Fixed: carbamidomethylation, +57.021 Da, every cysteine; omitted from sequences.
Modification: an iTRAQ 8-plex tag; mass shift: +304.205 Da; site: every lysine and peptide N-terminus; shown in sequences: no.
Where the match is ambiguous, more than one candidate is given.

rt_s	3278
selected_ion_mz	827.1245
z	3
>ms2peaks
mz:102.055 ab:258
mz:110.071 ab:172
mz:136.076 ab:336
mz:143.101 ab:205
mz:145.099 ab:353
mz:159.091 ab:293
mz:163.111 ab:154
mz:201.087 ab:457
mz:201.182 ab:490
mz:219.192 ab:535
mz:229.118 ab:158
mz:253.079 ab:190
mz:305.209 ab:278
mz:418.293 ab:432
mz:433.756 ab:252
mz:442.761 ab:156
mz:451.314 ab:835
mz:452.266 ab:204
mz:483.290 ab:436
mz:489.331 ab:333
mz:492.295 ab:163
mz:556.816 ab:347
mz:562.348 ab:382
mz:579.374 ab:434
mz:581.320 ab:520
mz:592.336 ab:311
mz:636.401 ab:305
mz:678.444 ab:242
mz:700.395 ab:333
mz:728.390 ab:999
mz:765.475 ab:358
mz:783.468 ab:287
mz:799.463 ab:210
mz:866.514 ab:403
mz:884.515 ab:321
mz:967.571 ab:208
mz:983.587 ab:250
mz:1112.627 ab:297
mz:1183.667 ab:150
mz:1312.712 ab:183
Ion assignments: 451.314: y_1 +K, 579.374: y_2 +Q, 678.444: y_3 +V, 765.475: y_4 +S, 866.514: y_5 +T, 967.571: y_6 +T, 418.293: b_1 +L, 489.331: b_2 +A, 636.401: b_3 +F, 783.468: b_4 +F, 884.515: b_5 +T, 983.587: b_6 +V, 1112.627: b_7 +E, 1183.667: b_8 +A, 1312.712: b_9 +E, 562.348: y_2-NH3, 201.087: int. EA, 229.118: int. VE, 102.055: imm. E
Potential peptides:
#1 LAFFTVEAEAETTSVQK (confident, 99%)
Theoretical neutral mass: 2478.3467 Da; Precursor error: +2.0 ppm; Neutral mass: 2478.352 Da; Termini: one end was not made by the enzyme; Residues whose order the peaks leave open: A10-E11

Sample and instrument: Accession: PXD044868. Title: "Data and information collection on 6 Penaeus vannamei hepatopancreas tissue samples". The biological material was derived from Penaeus vannamei. Sample conditions: material: hepatopancreas; treatment: white spot syndrome virus infection; time: 12 h post infection. Proteolysis was carried out with trypsin. Instrument for these spectra: Q Exactive HF.